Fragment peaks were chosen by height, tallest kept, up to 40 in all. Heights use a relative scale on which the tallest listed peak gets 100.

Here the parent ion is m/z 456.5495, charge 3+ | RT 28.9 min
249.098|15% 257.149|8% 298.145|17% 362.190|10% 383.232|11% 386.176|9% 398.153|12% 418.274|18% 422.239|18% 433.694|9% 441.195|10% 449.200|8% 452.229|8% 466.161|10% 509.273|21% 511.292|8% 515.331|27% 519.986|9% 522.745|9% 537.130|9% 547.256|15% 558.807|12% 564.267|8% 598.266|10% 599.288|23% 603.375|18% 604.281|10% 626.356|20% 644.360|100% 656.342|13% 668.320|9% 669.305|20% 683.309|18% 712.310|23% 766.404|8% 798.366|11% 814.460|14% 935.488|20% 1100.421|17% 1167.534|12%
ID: MEHLSNFSFQK
Chance of being right: 0.99
Next best: none found
Modified residues: none | Calculated mass: 1366.6340 Da | Precursor mass error: -5.3 ppm | Backbone bonds with an ion: 5 of 10 | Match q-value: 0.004 | From protein: 16S rRNA (Guanine(966)-N(2))-methyltransferase RsmD (SAMN05444388_11417, A0A1M5UJ91) | Organism: Flavobacterium johnsoniae | Neutral mass: 1366.627 Da | Residues the ladder does not order: M1-H3, L4-S5, F9-K11
Labelled peaks: b6 712.31, y4 509.27, y3 422.24, y5 656.34, b3 398.15, b5 598.27

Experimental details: The sample is from Flavobacterium johnsoniae. The proteins had been digested by trypsin. Measured on timsTOF Pro.